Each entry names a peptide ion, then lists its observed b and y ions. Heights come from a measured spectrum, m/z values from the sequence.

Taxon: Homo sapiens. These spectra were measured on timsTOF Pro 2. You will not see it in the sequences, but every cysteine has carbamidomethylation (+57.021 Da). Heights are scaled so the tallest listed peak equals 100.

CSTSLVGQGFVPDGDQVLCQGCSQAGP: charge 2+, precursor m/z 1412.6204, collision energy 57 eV
[459.220, 72] [y5] [549.234, 49] [b5] [648.302, 64] [b6] [705.324, 43] [b7] [804.331, 70] [y8] [833.382, 66] [b8] [890.404, 47] [b9] [964.361, 45] [y9] [1077.445, 100] [y10] [1136.541, 49] [b11]
[1688.700, 23] [y16]

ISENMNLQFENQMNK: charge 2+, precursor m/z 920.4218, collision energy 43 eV
[392.196, 84] [y3] [444.209, 84] [b4] [575.249, 52] [b5] [634.298, 67] [y5] [689.292, 92] [b6] [763.340, 99] [y6] [802.376, 88] [b7] [910.409, 51] [y7] [930.435, 21] [b8] [1038.467, 100] [y8]
[1151.551, 77] [y9] [1265.594, 62] [y10] [1320.589, 73] [b11]

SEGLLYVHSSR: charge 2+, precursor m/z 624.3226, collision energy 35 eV
[217.082, 37] [b2] [274.103, 44] [b3] [349.183, 46] [y3] [387.187, 49] [b4] [486.242, 75] [y4] [500.271, 55] [b5] [585.310, 100] [y5] [748.374, 96] [y6] [861.458, 28] [y7] [974.542, 29] [y8]
[1031.563, 38] [y9]

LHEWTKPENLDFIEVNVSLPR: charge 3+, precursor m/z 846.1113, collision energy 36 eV
[251.150, 77] [b2] [272.172, 24] [y2] [380.193, 70] [b3] [385.256, 20] [y3] [457.259, 47] [y8++] [472.288, 52] [y4] [513.801, 38] [y9++] [566.272, 20] [b4] [568.280, 22] [b9++] [571.356, 36] [y5]
[587.335, 58] [y10++] [624.822, 33] [b10++] [667.320, 22] [b5] [682.336, 100] [b11++] [685.399, 48] [y6] [755.870, 44] [b12++] [758.412, 42] [y13++] [784.468, 55] [y7] [795.415, 49] [b6] [812.412, 18] [b13++]
[871.460, 31] [y15++] [876.933, 27] [b14++] [913.510, 45] [y8] [926.467, 35] [b15++] [935.507, 42] [y16++] [983.489, 39] [b16++] [986.031, 36] [y17++] [1021.510, 18] [b8] [1026.594, 23] [y9] [1033.023, 29] [b17++]
[1076.539, 22] [b18++] [1079.071, 38] [y18++] [1133.081, 29] [b19++] [1143.592, 33] [y19++] [1173.663, 34] [y10] [1181.608, 29] [b20++] [1248.637, 8] [b10] [1288.690, 38] [y11] [1363.664, 19] [b11]

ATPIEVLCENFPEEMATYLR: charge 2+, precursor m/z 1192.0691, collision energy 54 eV
[451.266, 38] [y3] [512.271, 73] [b5] [552.314, 62] [y4] [611.340, 100] [b6] [623.351, 35] [y5] [724.424, 32] [b7] [754.392, 98] [y6] [883.434, 48] [y7] [884.455, 46] [b8] [1013.497, 52] [b9]
[1109.530, 80] [y9] [1127.540, 5] [b10] [1256.598, 38] [y10] [1370.641, 63] [y11] [1371.661, 27] [b12] [1659.714, 30] [y13]

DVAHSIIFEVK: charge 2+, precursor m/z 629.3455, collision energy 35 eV
[246.181, 26] [y2] [375.224, 23] [y3] [423.199, 17] [b4] [510.231, 16] [b5] [522.292, 100] [y4] [623.315, 20] [b6] [635.376, 26] [y5] [736.399, 9] [b7] [748.460, 16] [y6] [835.492, 37] [y7]
[883.467, 19] [b8] [972.551, 22] [y8] [1012.510, 15] [b9] [1043.588, 14] [y9]

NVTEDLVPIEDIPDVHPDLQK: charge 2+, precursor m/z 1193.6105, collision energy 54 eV
[214.119, 89] [b2] [444.209, 55] [b4] [559.236, 65] [b5] [600.335, 51] [y5] [672.320, 100] [b6] [737.394, 38] [y6] [771.388, 80] [b7] [836.462, 79] [y7] [868.441, 41] [b8] [951.489, 27] [y8]
[1048.542, 35] [y9] [1161.626, 49] [y10] [1276.653, 44] [y11] [1615.833, 35] [y14]

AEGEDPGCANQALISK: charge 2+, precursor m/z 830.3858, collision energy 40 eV
[347.229, 82] [y3] [387.151, 54] [b4] [460.313, 51] [y4] [502.178, 84] [b5] [531.350, 50] [y5] [659.409, 62] [y6] [773.452, 35] [y7] [816.283, 33] [b8] [844.489, 100] [y8] [1061.541, 57] [y10]
[1158.594, 50] [y11] [1273.620, 24] [y12]

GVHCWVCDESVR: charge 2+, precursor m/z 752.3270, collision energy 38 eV
[294.156, 56] [b3] [361.219, 78] [y3] [454.187, 42] [b4] [490.262, 100] [y4] [605.289, 57] [y5] [640.266, 60] [b5] [739.334, 46] [b6] [765.320, 55] [y6] [864.388, 58] [y7] [1014.392, 33] [b8]
[1050.467, 32] [y8] [1210.498, 27] [y9]

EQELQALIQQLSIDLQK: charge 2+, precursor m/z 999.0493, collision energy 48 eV
[387.151, 32] [b3] [388.255, 28] [y3] [500.235, 38] [b4] [503.282, 36] [y4] [616.366, 28] [y5] [628.294, 35] [b5] [699.331, 25] [b6] [703.398, 73] [y6] [812.415, 51] [b7] [816.483, 30] [y7]
[944.541, 16] [y8] [1072.600, 33] [y9] [1181.616, 37] [b10] [1185.684, 100] [y10] [1298.768, 23] [y11] [1369.805, 7] [y12] [1497.864, 19] [y13]

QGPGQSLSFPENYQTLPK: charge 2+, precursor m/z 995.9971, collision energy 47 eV
[283.140, 64] [b3] [340.162, 79] [b4] [586.356, 100] [y5] [749.419, 57] [y6] [863.462, 37] [y7] [902.437, 39] [b9] [1089.557, 16] [y9] [1323.658, 41] [y11]

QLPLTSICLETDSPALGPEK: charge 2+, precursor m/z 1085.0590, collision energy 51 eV
[242.150, 100] [b2] [339.203, 57] [b3] [373.208, 13] [y3] [430.230, 71] [y4] [452.287, 21] [b4] [543.314, 36] [y5] [553.334, 85] [b5] [640.366, 40] [b6] [711.404, 50] [y7] [753.451, 46] [b7]
[798.436, 52] [y8] [1014.510, 62] [y10] [1143.553, 44] [y11] [1256.637, 16] [y12] [1416.667, 33] [y13] [1529.752, 37] [y14] [1616.784, 44] [y15]